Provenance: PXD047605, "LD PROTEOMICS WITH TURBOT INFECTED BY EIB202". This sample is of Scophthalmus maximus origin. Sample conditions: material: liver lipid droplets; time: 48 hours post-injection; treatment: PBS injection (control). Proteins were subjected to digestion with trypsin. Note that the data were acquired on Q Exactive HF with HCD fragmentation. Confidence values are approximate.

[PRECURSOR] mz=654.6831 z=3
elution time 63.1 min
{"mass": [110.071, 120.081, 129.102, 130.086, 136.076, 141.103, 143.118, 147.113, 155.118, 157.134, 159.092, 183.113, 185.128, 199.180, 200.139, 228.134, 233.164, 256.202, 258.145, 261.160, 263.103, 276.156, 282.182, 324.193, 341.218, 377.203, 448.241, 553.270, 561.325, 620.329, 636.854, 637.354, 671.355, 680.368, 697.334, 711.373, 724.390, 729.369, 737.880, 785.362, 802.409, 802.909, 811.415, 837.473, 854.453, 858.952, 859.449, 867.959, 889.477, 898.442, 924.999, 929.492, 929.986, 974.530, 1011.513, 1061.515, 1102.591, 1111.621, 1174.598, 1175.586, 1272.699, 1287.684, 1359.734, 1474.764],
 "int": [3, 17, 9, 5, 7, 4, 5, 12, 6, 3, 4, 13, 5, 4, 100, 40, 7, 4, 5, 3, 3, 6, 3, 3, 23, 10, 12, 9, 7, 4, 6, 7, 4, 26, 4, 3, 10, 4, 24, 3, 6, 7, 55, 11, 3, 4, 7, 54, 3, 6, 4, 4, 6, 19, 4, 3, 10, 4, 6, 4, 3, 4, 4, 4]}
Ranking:
#1 NLLFDSGLQHLYIATEK, very high
PTMs: none
Precursor mass error: +0.8 ppm
Matched intensity: 81%
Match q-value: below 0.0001
Order not shown by the fragments: N1-L2, G7-L8
Assignments: 147.113 = y1, 276.156 = y2, 377.203 = y3, 448.241 = y4, 561.325 = y5, 724.390 = y6, 837.473 = y7, 974.530 = y8, 1102.591 = y9, 1272.699 = y11, 636.854 = y11(2+), 1359.734 = y12, 680.368 = y12(2+), 1474.764 = y13, 737.880 = y13(2+), 811.415 = y14(2+), 867.959 = y15(2+), 228.134 = b2, 341.218 = b3, 129.102 = y1-H2O, 130.086 = y1-NH3, 258.145 = y2-H2O, 802.409 = y14-H2O(2+), 802.909 = y14-NH3(2+), 858.952 = y15-H2O(2+), 859.449 = y15-NH3(2+), 324.193 = b3-NH3, 200.139 = a2, 157.134 = int(IA-CO), 185.128 = int(IA), 233.164 = int(LF-CO), 261.160 = int(LF), 263.103 = int(FD), 110.071 = H immonium, 120.081 = F immonium, 136.076 = Y immonium, 637.354 = y11(2+) 13C